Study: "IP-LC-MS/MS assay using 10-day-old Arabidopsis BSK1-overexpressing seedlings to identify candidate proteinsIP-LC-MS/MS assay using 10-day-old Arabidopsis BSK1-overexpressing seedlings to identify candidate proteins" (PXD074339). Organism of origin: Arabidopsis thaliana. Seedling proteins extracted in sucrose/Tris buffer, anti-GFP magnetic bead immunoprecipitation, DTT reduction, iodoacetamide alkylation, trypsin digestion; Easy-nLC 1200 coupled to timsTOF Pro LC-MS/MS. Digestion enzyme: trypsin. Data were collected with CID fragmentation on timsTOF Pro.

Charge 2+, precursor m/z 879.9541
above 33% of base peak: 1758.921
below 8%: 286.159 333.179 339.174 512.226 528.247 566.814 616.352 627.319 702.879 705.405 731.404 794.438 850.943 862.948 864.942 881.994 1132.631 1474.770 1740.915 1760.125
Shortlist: {"[Carbamidomethyl]-NLAGDVIGTRTEAADAK": "speculative"}
Interpreted peaks: 333.179: y3, 1474.770: y15, 528.247: b5, 627.319: b6